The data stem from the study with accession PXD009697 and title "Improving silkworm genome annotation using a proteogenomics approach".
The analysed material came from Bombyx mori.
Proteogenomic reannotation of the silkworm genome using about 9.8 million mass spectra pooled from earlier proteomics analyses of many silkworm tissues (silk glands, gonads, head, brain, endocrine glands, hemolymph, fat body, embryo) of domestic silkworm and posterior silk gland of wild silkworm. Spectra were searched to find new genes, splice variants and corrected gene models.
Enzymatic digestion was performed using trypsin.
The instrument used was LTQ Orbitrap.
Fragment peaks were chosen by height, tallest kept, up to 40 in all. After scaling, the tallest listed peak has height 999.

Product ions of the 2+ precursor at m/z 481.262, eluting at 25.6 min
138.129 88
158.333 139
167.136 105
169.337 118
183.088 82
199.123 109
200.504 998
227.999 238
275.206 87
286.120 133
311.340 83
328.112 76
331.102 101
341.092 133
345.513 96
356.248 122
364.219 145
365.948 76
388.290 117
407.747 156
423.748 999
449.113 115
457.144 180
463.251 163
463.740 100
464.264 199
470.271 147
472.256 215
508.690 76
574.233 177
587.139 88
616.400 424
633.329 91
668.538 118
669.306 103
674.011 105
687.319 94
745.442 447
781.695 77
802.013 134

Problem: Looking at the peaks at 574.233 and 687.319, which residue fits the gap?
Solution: The interval measures 113.086 and matches leucine or isoleucine (L/I), residue mass 113.084.

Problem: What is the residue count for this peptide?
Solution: Length: 8 residues.

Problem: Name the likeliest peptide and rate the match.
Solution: N[+0.9840]TQ[+0.9840]EVIKK (0.99)

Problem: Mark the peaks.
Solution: 275.206 (y2); 328.112 (b3-H2O); 364.219 (y6-H2O^2); 388.290 (y3); 423.748 (y7^2); 472.256 (precursor-H2O^2); 574.233 (b5); 616.400 (y5); 669.306 (b6-H2O); 687.319 (b6); 745.442 (y6)

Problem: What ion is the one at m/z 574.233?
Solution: The peak at m/z 574.233 comes from b5, that is, the first 5 residues (NTQEV), charge 1+.

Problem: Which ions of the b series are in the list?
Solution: b5 and b6.

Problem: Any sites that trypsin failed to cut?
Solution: Uncut after K7; total 1.

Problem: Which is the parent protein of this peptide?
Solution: Apolipophorin-III (692632, A0A8R2R2W4), residues 257 to 264; it is shared, with other genes numbering 1.